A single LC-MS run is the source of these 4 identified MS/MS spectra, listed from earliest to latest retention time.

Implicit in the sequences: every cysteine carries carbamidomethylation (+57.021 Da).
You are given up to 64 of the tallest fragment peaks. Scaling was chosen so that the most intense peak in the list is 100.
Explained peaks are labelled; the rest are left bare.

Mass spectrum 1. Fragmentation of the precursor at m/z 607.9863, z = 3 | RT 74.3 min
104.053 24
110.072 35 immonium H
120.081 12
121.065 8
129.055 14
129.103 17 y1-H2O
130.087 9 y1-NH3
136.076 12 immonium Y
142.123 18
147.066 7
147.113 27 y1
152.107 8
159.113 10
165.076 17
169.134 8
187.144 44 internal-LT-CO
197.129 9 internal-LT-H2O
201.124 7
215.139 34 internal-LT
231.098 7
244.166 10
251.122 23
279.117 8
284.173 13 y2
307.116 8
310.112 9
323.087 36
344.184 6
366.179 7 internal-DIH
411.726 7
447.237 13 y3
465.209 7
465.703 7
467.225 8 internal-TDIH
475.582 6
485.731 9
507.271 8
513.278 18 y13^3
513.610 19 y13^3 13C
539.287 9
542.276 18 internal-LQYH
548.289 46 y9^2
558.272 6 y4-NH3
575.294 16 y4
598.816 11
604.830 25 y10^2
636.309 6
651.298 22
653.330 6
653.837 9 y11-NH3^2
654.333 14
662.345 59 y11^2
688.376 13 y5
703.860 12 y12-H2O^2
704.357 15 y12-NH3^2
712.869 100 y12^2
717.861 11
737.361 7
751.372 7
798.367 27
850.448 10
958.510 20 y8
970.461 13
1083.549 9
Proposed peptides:
1. [+42.0106]-GGKLTDIHGNVLQYHK, 85%
Matched intensity: 58%
Species: Homo sapiens
Order not shown by the fragments: G1-K3, G9-V11

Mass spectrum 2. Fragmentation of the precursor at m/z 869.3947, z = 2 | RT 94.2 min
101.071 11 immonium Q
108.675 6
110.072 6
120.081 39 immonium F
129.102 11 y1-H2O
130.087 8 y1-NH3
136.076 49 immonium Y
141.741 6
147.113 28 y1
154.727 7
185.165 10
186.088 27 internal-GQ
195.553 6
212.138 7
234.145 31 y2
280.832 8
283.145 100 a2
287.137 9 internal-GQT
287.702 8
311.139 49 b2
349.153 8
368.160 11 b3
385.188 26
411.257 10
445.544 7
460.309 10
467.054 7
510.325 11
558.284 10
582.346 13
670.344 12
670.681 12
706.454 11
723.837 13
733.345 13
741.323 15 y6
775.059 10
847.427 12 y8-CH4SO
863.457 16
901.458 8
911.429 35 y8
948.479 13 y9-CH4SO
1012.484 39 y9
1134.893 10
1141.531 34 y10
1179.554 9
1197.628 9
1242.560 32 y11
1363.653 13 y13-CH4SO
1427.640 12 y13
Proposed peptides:
1. FYGQTETGLTCM[+15.9949]VSK, 99%
Matched intensity: 67%
Species: Homo sapiens
Order not shown by the fragments: F1-Y2, G8-L9, T10-V13

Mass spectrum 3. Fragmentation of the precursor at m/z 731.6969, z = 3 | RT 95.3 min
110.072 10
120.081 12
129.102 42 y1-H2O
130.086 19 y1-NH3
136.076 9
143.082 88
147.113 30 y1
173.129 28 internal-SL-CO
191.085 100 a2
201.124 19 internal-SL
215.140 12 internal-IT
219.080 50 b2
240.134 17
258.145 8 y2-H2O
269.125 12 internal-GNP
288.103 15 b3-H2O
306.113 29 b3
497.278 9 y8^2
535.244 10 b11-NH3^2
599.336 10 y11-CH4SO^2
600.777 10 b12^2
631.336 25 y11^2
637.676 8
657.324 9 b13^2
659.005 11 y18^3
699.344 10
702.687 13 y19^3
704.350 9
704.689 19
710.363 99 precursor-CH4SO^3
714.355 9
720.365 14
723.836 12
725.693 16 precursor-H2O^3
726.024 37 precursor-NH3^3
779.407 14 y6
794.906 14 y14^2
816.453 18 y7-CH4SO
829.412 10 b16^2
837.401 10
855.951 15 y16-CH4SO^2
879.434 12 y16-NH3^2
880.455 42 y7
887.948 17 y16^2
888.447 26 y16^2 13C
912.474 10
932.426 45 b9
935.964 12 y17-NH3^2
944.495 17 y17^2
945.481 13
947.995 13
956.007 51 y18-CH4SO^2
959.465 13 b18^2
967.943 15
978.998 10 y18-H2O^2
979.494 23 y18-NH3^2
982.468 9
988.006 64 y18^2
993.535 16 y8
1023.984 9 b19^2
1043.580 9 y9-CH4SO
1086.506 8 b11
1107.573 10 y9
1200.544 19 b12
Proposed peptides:
1. SMSLADRGNPGNITSRLM[+15.9949]EK, 99%
Matched intensity: 79%
Species: Homo sapiens
Order not shown by the fragments: A5-D6, R7-N9, P10-G11, S15-R16, L17-M18

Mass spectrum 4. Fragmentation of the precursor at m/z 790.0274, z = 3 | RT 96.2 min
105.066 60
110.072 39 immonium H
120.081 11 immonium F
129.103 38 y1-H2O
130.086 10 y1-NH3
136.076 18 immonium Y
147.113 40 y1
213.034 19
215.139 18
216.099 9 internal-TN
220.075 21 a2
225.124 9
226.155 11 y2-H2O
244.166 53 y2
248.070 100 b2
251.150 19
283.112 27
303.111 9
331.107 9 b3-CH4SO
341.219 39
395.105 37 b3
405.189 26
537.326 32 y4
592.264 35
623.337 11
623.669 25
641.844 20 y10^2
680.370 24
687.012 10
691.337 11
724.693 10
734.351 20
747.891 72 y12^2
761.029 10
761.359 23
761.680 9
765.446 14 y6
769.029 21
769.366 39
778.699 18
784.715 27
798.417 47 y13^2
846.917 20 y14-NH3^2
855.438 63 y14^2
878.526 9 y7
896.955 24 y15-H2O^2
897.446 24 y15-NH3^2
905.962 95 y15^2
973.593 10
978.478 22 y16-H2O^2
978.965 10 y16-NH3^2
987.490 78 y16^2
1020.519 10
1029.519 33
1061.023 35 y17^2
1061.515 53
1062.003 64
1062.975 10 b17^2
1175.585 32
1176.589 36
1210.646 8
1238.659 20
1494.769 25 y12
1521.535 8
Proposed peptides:
1. SCM[+15.9949]YTNTPDEQFILDRHPK, 99%
Matched intensity: 56%
Species: Homo sapiens
Order not shown by the fragments: S1-C2, P8-D9, E10-F12, L14-D15, R16-H17

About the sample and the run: The material is from Homo sapiens. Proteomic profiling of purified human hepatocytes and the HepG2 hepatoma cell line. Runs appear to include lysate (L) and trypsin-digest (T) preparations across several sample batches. Sample conditions: method: Q Exactive, LC-MS/MS. Tandem mass spectra were obtained by HCD.